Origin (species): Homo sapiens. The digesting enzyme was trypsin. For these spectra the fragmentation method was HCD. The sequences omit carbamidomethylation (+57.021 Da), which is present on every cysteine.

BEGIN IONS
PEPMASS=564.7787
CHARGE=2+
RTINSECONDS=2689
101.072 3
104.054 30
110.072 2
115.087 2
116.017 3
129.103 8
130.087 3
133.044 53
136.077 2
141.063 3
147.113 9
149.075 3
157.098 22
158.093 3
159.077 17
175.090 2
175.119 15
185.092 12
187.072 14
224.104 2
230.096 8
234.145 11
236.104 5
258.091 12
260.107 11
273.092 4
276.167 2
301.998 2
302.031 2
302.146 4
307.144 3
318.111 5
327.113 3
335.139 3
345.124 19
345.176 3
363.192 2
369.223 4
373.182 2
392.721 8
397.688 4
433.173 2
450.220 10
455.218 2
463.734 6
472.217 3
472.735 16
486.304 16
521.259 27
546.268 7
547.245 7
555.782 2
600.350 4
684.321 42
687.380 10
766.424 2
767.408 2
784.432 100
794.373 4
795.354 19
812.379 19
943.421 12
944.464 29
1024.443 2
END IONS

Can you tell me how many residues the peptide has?
The peptide is 10 residues long.

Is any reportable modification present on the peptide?
Nope.

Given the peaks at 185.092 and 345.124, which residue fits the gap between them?
The gap is 160.032, which matches cysteine (C) with carbamidomethylation, residue mass 160.031.

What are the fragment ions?
imm C(cam) 133.04 | a2 157.10 | y1-NH3 158.09 | y1 175.12 | b2 185.09 | internal PC-CO 230.10 | internal PC 258.09 | y2 276.17 | b3-H2O 327.11 | b3 345.12 | y7++ 392.72 | y8-H2O++ 463.73 | y8++ 472.74 | y4 486.30 | y9++ 521.26 | y5 600.35 | y6 687.38 | y7-H2O 766.42 | y7-NH3 767.41 | y7 784.43 | y8 944.46

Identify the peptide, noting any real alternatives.
1. SPCPSNPITR, probability 99%

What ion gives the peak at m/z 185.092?
Ion b2 is the peak at m/z 185.092: the first 2 residues (SP), charge 1+.